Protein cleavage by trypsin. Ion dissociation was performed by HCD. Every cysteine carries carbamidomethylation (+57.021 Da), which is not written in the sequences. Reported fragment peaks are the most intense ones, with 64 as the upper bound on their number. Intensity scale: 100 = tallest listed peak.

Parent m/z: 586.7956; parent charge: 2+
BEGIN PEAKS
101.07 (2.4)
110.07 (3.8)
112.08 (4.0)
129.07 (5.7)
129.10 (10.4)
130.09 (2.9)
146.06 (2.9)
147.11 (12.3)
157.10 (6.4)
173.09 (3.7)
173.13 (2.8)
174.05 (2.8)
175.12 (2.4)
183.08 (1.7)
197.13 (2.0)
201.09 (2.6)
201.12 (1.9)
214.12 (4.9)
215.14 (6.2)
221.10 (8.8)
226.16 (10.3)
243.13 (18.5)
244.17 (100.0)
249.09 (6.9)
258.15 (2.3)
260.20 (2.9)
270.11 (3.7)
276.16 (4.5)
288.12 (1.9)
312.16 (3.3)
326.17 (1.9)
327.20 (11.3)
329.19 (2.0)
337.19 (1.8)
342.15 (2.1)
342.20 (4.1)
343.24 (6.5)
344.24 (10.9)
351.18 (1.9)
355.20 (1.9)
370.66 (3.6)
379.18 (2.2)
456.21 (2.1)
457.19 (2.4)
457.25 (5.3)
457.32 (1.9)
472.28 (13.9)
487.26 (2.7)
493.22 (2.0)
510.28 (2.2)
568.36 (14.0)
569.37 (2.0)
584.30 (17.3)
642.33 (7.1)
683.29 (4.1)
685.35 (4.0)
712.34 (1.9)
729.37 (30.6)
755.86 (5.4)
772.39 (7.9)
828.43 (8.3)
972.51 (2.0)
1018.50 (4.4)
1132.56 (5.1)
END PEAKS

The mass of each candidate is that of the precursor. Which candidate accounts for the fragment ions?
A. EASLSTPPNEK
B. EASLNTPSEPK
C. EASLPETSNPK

Choice A, EASLSTPPNEK.

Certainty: 0.99
Assigned peaks:
129.10: y1-H2O
130.09: y1-NH3
147.11: y1
173.09: a2
183.08: b2-H2O
201.09: b2
258.15: y2-H2O
270.11: b3-H2O
276.16: y2
288.12: b3
487.26: y4
584.30: y5
685.35: y6
772.39: y7
972.51: y9